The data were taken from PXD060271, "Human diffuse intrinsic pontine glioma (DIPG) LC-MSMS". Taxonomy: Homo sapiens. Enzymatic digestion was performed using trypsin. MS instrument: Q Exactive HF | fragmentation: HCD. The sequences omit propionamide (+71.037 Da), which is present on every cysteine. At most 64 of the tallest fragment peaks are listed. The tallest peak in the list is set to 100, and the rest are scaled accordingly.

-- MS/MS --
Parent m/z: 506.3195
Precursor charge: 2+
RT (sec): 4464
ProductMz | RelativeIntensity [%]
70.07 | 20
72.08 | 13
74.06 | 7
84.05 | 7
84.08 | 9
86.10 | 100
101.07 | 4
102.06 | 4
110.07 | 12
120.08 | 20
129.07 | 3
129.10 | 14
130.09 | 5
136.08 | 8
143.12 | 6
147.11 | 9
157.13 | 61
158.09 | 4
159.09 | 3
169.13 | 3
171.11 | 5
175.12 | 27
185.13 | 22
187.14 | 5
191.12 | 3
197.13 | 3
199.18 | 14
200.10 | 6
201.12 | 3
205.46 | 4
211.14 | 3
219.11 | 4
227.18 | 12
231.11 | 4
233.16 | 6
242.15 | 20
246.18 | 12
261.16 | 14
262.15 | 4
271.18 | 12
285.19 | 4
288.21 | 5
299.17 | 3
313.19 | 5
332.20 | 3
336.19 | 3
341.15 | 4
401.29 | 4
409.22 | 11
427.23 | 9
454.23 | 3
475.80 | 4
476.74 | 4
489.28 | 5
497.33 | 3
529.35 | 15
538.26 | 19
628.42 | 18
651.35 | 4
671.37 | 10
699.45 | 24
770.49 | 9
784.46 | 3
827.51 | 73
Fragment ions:
y1 175.12
y2 288.21
y3 401.29
y4 529.35
y5 628.42
y6 699.45
y7 770.49
y8 827.51
b2 185.13
b3 242.15
b4 313.19
y1-NH3 158.09
y2-NH3 271.18
a2 157.13
a4 285.19
internal-GA 129.07
internal-LG-CO 143.12
internal-LG 171.11
internal-LL-CO 199.18
internal-GAA 200.10
internal-LL 227.18
internal-AVQ 299.17
immonium V 72.08
immonium Q-NH3 84.05
immonium L/I 86.10
immonium Q 101.07
Shortlist:
- ALGAAVQLLR | 0.99
Mods: none | Molecular formula: C45H82N14O12 | Theoretical neutral mass: 1010.6237 Da | Error: +0.8 ppm | Bonds covered: 8 of 9 | Source protein: Rho guanine nucleotide exchange factor 40 (ARHGEF40, Q8TER5) | Position in protein: 1235-1244 | Stretches of unproven order: A1-L2